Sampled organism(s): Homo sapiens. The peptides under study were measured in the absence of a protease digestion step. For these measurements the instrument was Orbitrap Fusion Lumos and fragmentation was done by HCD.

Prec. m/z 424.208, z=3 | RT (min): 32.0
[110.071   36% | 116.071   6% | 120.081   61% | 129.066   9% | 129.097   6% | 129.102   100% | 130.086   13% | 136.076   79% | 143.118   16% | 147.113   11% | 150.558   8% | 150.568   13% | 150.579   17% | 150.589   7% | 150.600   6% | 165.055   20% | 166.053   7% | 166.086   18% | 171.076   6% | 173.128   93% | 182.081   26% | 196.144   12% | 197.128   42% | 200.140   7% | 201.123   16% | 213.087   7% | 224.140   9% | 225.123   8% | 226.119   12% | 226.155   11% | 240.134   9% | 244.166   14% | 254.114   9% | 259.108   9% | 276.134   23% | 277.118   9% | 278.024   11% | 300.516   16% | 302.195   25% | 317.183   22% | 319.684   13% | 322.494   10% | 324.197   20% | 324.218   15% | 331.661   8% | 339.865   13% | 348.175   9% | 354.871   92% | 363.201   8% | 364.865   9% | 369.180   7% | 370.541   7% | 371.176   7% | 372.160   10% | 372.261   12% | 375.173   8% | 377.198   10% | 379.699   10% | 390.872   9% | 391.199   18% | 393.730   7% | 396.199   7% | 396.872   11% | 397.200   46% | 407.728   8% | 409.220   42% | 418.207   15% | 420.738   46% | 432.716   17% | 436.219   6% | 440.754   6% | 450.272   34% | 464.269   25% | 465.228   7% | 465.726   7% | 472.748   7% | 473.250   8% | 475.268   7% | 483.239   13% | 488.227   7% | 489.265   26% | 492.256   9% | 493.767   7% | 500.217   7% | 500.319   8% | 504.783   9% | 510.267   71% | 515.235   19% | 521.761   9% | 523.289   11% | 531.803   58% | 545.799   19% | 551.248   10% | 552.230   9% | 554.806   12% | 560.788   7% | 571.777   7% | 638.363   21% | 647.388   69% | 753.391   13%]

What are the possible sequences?
QLM[+15.9949]EDKTSRF
Conf.: 99%

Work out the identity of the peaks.
120.081 -> imm(F), 166.086 -> y(1), 224.140 -> b(2)-H2O, 225.123 -> b(2)-NH3, 319.684 -> y(5)++, 371.176 -> b(3)-H2O, 372.160 -> b(3)-NH3, 377.198 -> y(6)++, 409.220 -> y(3), 418.207 -> precursor-H2O+++, 432.716 -> y(7)-H2O++, 483.239 -> y(8)-CH4SO++, 492.256 -> y(4)-H2O, 500.217 -> b(4)-H2O, 510.267 -> y(4), 515.235 -> y(8)++, 571.777 -> y(9)++, 638.363 -> y(5), 753.391 -> y(6)

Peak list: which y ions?
y1, y3, y4, y5, y6, y8 and y9.

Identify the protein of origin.
All-trans-retinol dehydrogenase [NAD(+)] ADH4 (ADH4, P08319), residues 127 to 136.